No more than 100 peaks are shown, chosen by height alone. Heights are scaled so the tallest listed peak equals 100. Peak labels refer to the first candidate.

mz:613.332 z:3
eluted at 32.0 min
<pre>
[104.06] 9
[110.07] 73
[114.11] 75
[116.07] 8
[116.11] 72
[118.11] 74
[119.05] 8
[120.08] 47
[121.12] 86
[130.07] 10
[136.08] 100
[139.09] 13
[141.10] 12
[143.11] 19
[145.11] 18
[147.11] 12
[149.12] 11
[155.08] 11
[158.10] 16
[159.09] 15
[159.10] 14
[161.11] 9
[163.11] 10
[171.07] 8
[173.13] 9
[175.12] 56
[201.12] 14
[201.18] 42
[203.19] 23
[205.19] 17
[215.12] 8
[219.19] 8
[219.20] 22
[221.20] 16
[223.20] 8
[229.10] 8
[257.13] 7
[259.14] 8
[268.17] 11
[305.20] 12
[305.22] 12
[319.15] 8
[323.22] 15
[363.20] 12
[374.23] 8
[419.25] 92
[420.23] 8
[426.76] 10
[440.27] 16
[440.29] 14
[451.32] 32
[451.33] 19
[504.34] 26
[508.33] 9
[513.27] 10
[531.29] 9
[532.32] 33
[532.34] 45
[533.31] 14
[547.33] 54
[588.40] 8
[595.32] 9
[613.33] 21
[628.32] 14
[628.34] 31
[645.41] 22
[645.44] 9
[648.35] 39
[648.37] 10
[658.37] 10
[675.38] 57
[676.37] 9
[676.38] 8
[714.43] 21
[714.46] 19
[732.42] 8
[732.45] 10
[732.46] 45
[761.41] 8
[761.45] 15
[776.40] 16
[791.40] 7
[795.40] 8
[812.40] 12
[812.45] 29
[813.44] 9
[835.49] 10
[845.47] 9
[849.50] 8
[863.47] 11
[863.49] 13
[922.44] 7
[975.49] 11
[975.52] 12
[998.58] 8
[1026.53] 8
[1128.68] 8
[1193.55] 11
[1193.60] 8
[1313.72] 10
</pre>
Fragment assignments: 175.12 is y1, 363.20 is y3, 547.33 is y5, 675.38 is y6, 812.45 is y7, 975.49 is y8, 419.25 is b1, 532.34 is b2, 645.41 is b3, 732.46 is b4, 863.49 is b5, 158.10 is y1-NH3, 259.14 is y2-NH3, 795.40 is y7-NH3, 714.43 is b4-H2O, 845.47 is b5-H2O, 504.34 is a2, 613.33 is parent^3+, 201.12 is int. LS, 104.06 is M immonium, 110.07 is H immonium, 136.08 is Y immonium, 114.11 is tag reporter, 116.11 is tag reporter, 118.11 is tag reporter, 676.38 is y6 13C
Candidates, best first:
1. (+304.21)-NLLSMYHQALSTR (very high)
Modified residues: an iTRAQ 8-plex tag on the N-terminus | Calculated mass: 1836.9823 Da | Share of listed intensity explained: 48% | Cleavages seen: 10 of 12 | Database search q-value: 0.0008 | Source protein: Exocyst complex component 3 (EXOC3, A0ABI7VQD9) | Position in protein: 310-322 | Organism: Felis catus | Residues the ladder does not order: A9-L10, S11-T12

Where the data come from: Source organism: Felis catus. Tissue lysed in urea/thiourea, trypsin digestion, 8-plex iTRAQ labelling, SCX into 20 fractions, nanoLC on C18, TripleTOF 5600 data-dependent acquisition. Recorded for this sample: time: 7 days post-infection. Protease: trypsin. MS used: TripleTOF 5600.